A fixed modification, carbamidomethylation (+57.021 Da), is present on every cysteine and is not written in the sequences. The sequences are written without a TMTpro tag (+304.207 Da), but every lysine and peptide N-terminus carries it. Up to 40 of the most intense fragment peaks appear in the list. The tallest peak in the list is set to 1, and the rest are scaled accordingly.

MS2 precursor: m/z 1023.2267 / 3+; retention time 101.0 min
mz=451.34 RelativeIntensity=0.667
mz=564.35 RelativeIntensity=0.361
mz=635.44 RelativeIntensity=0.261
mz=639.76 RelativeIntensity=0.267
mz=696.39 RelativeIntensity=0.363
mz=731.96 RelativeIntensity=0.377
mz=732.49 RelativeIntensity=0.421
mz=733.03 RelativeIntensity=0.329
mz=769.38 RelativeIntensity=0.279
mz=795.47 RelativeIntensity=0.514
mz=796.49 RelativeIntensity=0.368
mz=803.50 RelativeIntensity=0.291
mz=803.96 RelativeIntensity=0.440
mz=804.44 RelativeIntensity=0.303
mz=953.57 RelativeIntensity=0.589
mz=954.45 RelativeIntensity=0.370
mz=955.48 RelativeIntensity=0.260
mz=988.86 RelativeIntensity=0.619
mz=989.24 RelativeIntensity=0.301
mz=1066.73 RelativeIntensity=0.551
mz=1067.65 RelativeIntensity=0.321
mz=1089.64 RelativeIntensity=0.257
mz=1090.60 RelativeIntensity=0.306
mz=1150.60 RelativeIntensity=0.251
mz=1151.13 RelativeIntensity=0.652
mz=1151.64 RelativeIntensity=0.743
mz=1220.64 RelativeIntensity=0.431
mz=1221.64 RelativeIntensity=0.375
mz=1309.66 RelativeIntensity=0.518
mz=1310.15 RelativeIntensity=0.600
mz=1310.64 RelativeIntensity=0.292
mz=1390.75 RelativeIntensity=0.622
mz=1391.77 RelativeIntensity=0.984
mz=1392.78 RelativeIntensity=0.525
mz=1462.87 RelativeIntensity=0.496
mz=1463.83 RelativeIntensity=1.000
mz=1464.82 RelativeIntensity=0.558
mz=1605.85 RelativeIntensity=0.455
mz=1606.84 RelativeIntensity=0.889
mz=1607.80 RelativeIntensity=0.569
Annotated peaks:
- 451.34: y1 +K
- 635.44: y3 +AI
- 795.47: y4 +C
- 953.57: y6 +SA
- 1066.73: y7 +I
- 1462.87: y11
- 731.96: y11^2+
- 1089.64: b8
- 1220.64: b9 +M
- 639.76: b10^2+ +G
- 1390.75: b11 +I
- 1605.85: b14 +GGT
- 803.50: b14^2+
- 1309.66: b24^2+
- 564.35: y2 or a3
- 954.45: y6 M+1
- 1067.65: y7 M+1
- 1221.64: b9 M+1
Best candidate: EGTGVDLLMGIGGTPEGIISACAIK [fairly high]
Elemental formula: C121[13C]14H229N29[15N]4O42S2
Error: -0.3 ppm
Bond coverage: 10 of 24
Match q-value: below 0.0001
Taxon: Streptomyces formicae
Order not shown by the fragments: E1-L8, G12-T14, P15-I18, S20-A21, A23-I24

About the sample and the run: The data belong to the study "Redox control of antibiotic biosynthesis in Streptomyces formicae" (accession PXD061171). organism=Streptomyces formicae. Experimental condition: material: whole-cell biomass; medium: SFM agar; time: 5 days growth. Cleavage enzyme: trypsin. Tandem mass spectra were obtained on Orbitrap Eclipse by means of CID fragmentation. Fragment masses are of low resolution, good to about 0.5 m/z.